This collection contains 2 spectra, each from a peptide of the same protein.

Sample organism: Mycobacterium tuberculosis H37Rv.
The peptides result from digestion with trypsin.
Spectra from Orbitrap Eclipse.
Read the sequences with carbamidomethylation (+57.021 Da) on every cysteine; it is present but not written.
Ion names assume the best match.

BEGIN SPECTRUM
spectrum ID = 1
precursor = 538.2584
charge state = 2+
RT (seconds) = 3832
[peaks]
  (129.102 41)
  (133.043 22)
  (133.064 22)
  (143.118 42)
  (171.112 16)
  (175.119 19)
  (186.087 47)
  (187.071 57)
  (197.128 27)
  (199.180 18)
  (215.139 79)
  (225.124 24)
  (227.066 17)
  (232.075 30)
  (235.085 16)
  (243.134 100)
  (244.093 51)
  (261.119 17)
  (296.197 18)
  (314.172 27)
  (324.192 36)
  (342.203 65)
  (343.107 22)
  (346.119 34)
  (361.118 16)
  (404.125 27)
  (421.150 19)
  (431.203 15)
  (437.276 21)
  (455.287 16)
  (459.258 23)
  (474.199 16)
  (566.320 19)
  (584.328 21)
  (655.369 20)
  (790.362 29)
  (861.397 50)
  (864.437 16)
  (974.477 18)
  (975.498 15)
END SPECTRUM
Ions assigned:
y3 261.12
y4 421.15
b2 243.13
b3 342.20
b4 455.29
b5 584.33
b6 655.37
y2-H2O 186.09
y2-NH3 187.07
y3-NH3 244.09
y4-NH3 404.13
b2-H2O 225.12
b3-H2O 324.19
b4-H2O 437.28
b5-H2O 566.32
a2 215.14
int AC 232.08
int LEA 314.17
int EAC-H2O 343.11
int CGQ 346.12
int EAC 361.12
int LEAC 474.20
immonium C(cam) 133.04
Top candidate: ELVLEACGQG
ID confidence: 99%

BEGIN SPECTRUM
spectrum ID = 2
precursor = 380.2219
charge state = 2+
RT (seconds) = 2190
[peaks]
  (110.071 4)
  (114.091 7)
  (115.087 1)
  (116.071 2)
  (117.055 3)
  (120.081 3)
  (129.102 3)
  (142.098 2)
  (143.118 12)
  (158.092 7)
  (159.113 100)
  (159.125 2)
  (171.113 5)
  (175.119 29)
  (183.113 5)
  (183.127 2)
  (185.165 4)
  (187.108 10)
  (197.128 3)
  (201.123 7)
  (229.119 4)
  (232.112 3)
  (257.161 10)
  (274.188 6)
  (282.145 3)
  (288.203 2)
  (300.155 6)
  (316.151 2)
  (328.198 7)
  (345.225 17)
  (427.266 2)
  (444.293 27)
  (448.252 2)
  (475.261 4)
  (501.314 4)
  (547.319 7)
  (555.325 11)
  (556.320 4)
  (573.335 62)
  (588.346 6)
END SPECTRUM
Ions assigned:
y1 175.12
y2 274.19
y3 345.23
y4 444.29
y5 573.34
b2 187.11
b3 316.15
y1-NH3 158.09
y2-NH3 257.16
y3-NH3 328.20
y4-NH3 427.27
y5-H2O 555.33
a2 159.11
int VA-CO 143.12
int VA 171.11
int VE-CO 201.12
int VE 229.12
int EVA-H2O 282.15
int EVA 300.16
Top candidate: SVEVAVR
ID confidence: 99%

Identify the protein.
Aspartyl/glutamyl-tRNA(Asn/Gln) amidotransferase subunit B (gatB, P9WN61).

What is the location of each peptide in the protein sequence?
SVEVAVR (255-261), ELVLEACGQG (500-509).

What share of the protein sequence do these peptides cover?
Coverage 3% (17/509 residues).